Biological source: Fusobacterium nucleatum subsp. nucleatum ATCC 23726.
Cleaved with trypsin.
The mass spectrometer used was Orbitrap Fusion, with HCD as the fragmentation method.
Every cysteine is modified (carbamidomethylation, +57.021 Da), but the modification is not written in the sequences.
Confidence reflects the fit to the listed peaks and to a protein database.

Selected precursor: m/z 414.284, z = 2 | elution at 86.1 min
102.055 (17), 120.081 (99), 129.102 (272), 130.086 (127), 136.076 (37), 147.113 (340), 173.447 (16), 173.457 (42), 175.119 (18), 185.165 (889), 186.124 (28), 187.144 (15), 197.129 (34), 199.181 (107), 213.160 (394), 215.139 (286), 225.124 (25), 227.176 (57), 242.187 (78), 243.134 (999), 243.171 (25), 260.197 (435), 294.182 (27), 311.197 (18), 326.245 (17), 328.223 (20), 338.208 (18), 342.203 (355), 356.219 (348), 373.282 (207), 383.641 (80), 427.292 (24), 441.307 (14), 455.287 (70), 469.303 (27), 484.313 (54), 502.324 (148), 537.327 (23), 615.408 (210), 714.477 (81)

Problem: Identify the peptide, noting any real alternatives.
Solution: IVIEILK
Probability correct: 0.95
Alternatives: none found

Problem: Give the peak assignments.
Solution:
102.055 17 imm. E
120.081 99 ?
129.102 272 y1-18
130.086 127 y1-17
136.076 37 ?
147.113 340 y1
173.447 16 ?
173.457 42 ?
175.119 18 ?
185.165 889 a2
186.124 28 ?
187.144 15 ?
197.129 34 ?
199.181 107 internal-IL-28
213.160 394 b2
215.139 286 internal-IE-28
225.124 25 internal-IE-18
227.176 57 internal-IL
242.187 78 y2-18
243.134 999 internal-IE
243.171 25 y2-17
260.197 435 y2
294.182 27 ?
311.197 18 ?
326.245 17 b3
328.223 20 ?
338.208 18 internal-IEI-18
342.203 355 internal-VIE
356.219 348 internal-IEI
373.282 207 y3
383.641 80 ?
427.292 24 a4
441.307 14 ?
455.287 70 b4
469.303 27 internal-IEIL
484.313 54 y4-18
502.324 148 y4
537.327 23 ?
615.408 210 y5
714.477 81 y6

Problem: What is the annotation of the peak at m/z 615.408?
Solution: The ion at m/z 615.408 is y5, corresponding to the last 5 residues (IEILK), charge 1+.

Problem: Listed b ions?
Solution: b2, b3 and b4.

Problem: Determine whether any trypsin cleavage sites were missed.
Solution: None were missed.